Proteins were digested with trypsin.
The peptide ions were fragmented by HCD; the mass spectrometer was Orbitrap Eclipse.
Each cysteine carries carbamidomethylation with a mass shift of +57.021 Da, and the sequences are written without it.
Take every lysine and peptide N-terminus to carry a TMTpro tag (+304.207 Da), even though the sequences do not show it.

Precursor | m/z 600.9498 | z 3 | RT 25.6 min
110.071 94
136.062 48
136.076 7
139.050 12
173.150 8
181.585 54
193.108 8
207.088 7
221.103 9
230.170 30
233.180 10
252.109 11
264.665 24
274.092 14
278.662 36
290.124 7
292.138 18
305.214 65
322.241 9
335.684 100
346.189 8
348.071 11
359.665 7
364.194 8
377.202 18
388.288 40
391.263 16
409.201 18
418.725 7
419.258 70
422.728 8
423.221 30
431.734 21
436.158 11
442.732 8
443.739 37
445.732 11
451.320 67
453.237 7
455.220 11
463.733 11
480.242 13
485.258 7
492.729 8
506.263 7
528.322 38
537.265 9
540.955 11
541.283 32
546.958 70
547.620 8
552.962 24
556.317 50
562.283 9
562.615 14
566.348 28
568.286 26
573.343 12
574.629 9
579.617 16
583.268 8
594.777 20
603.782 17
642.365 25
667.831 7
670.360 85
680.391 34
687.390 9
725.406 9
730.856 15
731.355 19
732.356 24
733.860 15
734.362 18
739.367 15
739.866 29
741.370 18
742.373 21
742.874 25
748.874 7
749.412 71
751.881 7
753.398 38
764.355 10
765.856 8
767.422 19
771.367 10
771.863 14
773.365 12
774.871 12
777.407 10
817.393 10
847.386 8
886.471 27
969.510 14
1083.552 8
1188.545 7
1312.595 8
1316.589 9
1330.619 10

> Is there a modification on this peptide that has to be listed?
Yes. What should be reported: oxidation on M4 and phosphorylation on S6.

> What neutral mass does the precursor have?
1799.828 Da, calculated as (m/z − 1.00728) × 3.

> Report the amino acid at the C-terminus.
Lysine, K.

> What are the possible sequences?
NHNM[Oxidation]HS[Phospho]NDK (99%)

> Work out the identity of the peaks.
* 110.07 = immonium H
* 252.11 = internal HN
* 278.66 = b(2)++
* 305.21 = cleaved tag
* 335.68 = b(3)++
* 391.26 = a(1)
* 409.20 = b(4)++
* 419.26 = b(1)
* 443.74 = y(5)-H3PO4++
* 451.32 = y(1)
* 492.73 = y(5)++
* 528.32 = a(2)
* 556.32 = b(2)
* 566.35 = y(2)
* 568.29 = precursor-H3PO4+++
* 579.62 = precursor-CH4SO+++
* 642.37 = a(3)
* 670.36 = b(3)
* 680.39 = y(3)
* 749.41 = y(4)-H3PO4
* 753.40 = b(4)-CH4SO
* 817.39 = b(4)
* 847.39 = y(4)
* 886.47 = y(5)-H3PO4

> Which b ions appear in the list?
b1, b2, b3 and b4.

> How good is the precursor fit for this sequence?
Theory gives m/z 600.9497; the error is then +0.2 ppm.

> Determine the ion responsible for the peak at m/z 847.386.
Assignment for m/z 847.386: y(4), i.e. the last 4 residues (SNDK), charge 1+.